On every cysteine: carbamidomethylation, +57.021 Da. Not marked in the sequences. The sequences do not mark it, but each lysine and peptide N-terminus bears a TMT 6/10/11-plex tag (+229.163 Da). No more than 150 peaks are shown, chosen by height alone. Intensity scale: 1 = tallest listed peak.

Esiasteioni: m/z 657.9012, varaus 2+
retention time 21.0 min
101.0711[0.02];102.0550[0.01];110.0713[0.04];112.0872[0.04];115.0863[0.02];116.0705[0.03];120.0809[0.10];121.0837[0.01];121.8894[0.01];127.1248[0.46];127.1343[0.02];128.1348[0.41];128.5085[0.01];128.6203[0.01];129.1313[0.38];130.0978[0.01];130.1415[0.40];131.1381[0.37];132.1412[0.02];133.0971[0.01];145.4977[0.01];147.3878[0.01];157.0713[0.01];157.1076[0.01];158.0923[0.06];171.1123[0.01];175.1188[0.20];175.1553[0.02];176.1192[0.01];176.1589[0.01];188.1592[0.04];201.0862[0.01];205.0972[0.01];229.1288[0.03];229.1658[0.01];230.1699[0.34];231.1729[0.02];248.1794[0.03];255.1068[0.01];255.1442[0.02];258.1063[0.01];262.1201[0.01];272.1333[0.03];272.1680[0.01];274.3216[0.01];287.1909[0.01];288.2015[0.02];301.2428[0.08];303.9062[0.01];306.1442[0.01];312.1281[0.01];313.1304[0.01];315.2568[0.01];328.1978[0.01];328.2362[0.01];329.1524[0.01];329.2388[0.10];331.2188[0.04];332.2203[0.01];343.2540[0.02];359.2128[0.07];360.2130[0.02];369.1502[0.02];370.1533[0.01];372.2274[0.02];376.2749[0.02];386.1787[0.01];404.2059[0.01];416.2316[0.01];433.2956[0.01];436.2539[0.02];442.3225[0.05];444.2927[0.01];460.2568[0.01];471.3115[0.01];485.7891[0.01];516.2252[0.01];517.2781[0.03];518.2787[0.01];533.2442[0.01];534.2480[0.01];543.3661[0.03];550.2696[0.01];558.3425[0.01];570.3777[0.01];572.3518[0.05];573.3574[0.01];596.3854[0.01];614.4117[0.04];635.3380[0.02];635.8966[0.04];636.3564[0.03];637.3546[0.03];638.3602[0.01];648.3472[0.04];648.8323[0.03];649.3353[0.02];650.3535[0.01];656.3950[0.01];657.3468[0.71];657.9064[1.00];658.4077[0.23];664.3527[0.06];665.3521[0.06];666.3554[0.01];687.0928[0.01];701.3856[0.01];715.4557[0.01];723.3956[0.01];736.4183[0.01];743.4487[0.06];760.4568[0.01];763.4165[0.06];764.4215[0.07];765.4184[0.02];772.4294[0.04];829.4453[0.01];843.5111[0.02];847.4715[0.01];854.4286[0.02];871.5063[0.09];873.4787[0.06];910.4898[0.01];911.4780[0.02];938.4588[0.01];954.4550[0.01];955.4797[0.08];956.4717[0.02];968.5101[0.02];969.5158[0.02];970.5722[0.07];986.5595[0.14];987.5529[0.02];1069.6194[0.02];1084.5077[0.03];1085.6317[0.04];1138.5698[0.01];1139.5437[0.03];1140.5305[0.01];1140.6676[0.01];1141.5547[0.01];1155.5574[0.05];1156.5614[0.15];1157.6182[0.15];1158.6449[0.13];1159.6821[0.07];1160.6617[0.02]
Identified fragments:
| m/z | ion |
|---|---|
| 175.1188 | y1 |
| 444.2927 | y4 |
| 572.3518 | y5 |
| 701.3856 | y6 |
| 772.4294 | y7 |
| 873.4787 | y8 |
| 986.5595 | y9 |
| 329.2388 | b1 |
| 442.3225 | b2 |
| 543.3661 | b3 |
| 614.4117 | b4 |
| 743.4487 | b5 |
| 871.5063 | b6 |
| 970.5722 | b7 |
| 1140.6676 | b9 |
| 157.1076 | y1-H2O |
| 158.0923 | y1-NH3 |
| 229.1288 | y2-NH3 |
| 328.1978 | y3-NH3 |
| 301.2428 | a1 |
| 715.4557 | a5 |
| 843.5111 | a6 |
| 101.0711 | imm. Q |
| 102.0550 | imm. E |
| 112.0872 | imm. R-NH3 |
| 230.1699 | cleaved tag |
| 127.1248 | reporter |
| 127.1343 | reporter |
| 128.1348 | reporter |
| 129.1313 | reporter |
| 130.1415 | reporter |
| 131.1381 | reporter |
| 132.1412 | reporter 13C |
| 231.1729 | cleaved tag 13C |
| 573.3574 | y5 13C |
Possible peptides: {"VLTAEQVVAR": 0.99}
Molecular formula: C55[13C]4H104N15[15N]O17
Calculated monoisotopic mass: 1313.7870 Da
Mass error: +0.7 ppm
Bond coverage: 8 of 9

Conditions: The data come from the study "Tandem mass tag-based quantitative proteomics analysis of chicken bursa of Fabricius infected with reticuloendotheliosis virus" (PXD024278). Taxon: Gallus gallus. Recorded for this sample: strain: specific-pathogen-free chicken; material: bursa of Fabricius; fraction: 5. The digestion used trypsin. Instrument: Q Exactive Plus; fragmentation: HCD.